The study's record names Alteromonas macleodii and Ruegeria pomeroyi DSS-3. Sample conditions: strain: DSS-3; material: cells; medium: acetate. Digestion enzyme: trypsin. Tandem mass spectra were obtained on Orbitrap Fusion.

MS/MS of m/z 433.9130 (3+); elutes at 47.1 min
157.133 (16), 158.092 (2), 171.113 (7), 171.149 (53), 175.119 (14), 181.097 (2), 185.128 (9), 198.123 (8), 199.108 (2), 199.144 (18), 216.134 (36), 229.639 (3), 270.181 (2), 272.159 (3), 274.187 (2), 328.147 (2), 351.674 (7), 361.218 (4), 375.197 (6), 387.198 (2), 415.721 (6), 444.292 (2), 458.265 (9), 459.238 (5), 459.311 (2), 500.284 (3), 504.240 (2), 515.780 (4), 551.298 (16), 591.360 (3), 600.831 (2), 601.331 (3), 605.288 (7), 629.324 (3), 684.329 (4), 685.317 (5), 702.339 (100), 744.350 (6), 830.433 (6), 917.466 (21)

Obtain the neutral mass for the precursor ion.
A neutral mass of 1298.717 Da follows from (m/z − 1.00728) × 3.

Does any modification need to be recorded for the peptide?
Nope.

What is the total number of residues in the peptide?
Length: 12 residues.

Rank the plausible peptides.
VVALSKPTEAER
Estimated confidence: almost certain, 99%

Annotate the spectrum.
  175.119 y1
  375.197 y3
  504.240 y4
  605.288 y5
  702.339 y6
  351.674 y6(2+)
  830.433 y7
  415.721 y7(2+)
  917.466 y8
  459.238 y8(2+)
  515.780 y9(2+)
  551.298 y10(2+)
  600.831 y11(2+)
  199.144 b2
  270.181 b3
  158.092 y1-NH3
  684.329 y6-H2O
  685.317 y6-NH3
  171.149 a2
  157.133 AL-CO internal
  171.113 VA internal
  181.097 PT-H2O internal
  185.128 AL internal
  198.123 SK-H2O internal
  199.108 PT internal
  216.134 SK internal
  272.159 ALS internal
  328.147 PTE internal
  601.331 y11(2+) M+1
Likely also present: TRELEDTPSVR, 3+, precursor 434.89. Ions: y2 274.187, y3 361.218, b3 387.198, b4 500.284, b5 629.324, b6 744.350